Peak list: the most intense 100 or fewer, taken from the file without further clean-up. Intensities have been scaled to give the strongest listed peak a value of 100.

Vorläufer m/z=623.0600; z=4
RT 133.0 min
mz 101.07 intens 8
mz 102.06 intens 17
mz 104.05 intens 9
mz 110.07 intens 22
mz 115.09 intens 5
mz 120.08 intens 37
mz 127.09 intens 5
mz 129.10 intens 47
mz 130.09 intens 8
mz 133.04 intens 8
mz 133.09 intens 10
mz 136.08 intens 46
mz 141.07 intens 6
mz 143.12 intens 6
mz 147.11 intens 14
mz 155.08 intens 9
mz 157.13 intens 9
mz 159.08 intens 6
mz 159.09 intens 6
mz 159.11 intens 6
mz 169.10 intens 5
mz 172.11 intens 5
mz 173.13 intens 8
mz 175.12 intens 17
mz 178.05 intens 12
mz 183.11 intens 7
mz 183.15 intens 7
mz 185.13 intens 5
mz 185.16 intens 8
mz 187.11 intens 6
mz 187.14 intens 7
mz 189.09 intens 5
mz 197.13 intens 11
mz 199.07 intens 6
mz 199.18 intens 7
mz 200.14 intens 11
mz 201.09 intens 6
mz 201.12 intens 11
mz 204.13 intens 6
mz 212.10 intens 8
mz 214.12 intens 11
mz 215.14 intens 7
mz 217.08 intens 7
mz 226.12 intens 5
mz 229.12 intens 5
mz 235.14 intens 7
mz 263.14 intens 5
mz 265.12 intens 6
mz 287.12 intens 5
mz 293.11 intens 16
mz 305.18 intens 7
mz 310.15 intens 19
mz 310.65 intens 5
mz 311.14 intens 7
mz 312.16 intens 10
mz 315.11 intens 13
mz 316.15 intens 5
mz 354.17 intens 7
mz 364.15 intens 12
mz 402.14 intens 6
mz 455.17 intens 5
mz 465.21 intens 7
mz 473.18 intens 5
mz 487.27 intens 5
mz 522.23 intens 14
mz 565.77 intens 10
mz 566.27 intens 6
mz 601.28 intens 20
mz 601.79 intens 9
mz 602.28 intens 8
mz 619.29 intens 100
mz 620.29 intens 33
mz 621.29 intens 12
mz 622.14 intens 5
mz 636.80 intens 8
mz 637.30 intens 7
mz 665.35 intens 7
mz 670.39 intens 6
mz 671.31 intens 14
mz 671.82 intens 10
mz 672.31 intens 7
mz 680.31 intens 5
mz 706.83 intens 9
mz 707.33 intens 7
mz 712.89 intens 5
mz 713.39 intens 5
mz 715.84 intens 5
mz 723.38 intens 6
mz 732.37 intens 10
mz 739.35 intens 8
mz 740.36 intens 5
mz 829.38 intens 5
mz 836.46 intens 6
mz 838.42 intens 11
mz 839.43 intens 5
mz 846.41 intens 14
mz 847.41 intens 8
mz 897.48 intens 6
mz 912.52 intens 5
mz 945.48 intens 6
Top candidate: NKHEMVVYEAASAIVNLPGC[Carbamidomethyl]SAK picked at isotope +1
Estimated confidence: 85%
Other possibilities: none in contention
Monoisotopic mass: 2487.2250 Da
Intensity explained: 69%
Protein match: Coatomer subunit gamma-1 (COPG1, Q9Y678)
Location: 261-283
Order not fixed by the main ion series: N1-V6, Y8-E9, S21-A22
Ions assigned: 102.06 imm E, 104.05 imm M, 110.07 imm H, 127.09 PG-28 internal, 129.10 y1-18, 130.09 y1-17, 133.04 imm C(cam), 136.08 imm Y, 141.07 AS-18 internal, 147.11 y1, 155.08 PG internal, 157.13 AI-28 internal, 159.08 AS internal, 185.13 AI internal, 200.14 y2-18, 201.09 EA internal, 201.12 y2-17, 214.12 VN internal, 226.12 b2-17, 235.14 VY-28 internal, 263.14 VY internal, 265.12 YE-28 internal, 293.11 YE internal, 305.18 y3, 310.15 y6^2, 310.65 y6^2 13C, 315.11 PGC[Carbamidomethyl] internal, 364.15 YEA internal, 465.21 y4, 473.18 PGC[Carbamidomethyl]SA internal, 522.23 y5, 565.77 b9^2, 566.27 b9^2 13C, 601.28 b10^2, 601.79 b10^2 13C, 602.28 b10^2 13C2, 619.29 y6, 620.29 y6 13C, 621.29 y6 13C2, 636.80 b11^2, 637.30 b11^2 13C, 671.31 b12-18^2, 671.82 b12-18^2 13C, 672.31 b12-18^2 13C2, 680.31 b12^2, 706.83 b13-18^2, 707.33 b13-18^2 13C, 715.84 b13^2, 732.37 y7, 739.35 b6, 740.36 b6 13C, 829.38 y8-17, 838.42 b7, 839.43 b7 13C, 846.41 y8, 847.41 y8 13C, 945.48 y9

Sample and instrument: Sample source (organism): Homo sapiens. Protease for the digest: trypsin. Frag. method: HCD.